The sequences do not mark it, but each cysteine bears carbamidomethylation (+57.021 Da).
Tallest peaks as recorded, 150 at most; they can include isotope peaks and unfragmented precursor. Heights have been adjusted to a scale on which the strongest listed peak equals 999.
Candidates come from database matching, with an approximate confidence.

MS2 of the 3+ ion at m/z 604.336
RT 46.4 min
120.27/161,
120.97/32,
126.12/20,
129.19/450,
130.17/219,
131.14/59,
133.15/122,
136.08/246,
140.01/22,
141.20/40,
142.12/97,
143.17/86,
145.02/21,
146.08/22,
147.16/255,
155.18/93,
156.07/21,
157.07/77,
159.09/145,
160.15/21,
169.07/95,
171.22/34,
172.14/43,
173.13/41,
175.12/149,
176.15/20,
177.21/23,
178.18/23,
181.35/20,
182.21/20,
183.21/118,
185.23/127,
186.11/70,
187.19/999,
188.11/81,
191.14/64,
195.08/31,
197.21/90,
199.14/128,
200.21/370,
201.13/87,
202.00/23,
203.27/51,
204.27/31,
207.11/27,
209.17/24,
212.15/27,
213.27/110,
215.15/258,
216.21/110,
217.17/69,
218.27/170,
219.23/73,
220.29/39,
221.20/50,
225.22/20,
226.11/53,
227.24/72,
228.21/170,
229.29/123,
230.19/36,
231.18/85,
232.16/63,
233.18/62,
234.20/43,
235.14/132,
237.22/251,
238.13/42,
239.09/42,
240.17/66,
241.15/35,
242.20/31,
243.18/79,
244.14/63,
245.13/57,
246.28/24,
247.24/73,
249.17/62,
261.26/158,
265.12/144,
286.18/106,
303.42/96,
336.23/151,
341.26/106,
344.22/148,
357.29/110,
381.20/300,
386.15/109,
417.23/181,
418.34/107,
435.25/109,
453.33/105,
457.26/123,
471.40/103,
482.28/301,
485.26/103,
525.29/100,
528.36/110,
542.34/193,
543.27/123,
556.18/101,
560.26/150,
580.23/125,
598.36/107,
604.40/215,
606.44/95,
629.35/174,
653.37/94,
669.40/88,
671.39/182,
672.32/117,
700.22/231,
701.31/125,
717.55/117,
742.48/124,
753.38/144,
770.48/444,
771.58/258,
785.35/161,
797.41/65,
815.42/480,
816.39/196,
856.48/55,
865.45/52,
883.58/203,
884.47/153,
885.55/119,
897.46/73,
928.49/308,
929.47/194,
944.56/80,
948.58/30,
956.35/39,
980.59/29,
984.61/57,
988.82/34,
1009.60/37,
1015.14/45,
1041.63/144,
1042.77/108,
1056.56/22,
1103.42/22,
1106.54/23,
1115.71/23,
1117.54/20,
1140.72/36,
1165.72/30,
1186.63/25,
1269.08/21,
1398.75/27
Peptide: TLAKEQVLIDAFTYAK (0.99)
Modified residues: none; Elemental formula: C84H135N19O25; Calculated mass: 1809.9877 Da; Bonds covered: 11 of 15; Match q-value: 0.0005; Stretches of unproven order: T1-L2, K4-Q6, D10-A11
Interpreted peaks:
129.19 → y1-H2O
136.08 → imm(Y)
147.16 → y1
187.19 → a2
191.14 → y3++
200.21 → y2-H2O
215.15 → b2
218.27 → y2
286.18 → b3
336.23 → b6++
381.20 → y3
482.28 → y4
525.29 → b5-H2O
598.36 → prec-H2O+++
629.35 → y5
653.37 → b6-H2O
671.39 → b6
742.48 → a7
770.48 → b7
771.58 → b7 13C
815.42 → y7
816.39 → y7 13C
883.58 → b8
928.49 → y8
929.47 → y8 13C
1041.63 → y9
1042.77 → y9 13C
1140.72 → y10

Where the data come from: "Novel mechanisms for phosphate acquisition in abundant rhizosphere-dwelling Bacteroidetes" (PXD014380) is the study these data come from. This sample is of Flavobacterium sp. 316 origin. The proteins were cleaved with trypsin. Measured on Orbitrap Fusion ETD. Low-resolution MS/MS; allow 0.5 m/z on fragment masses.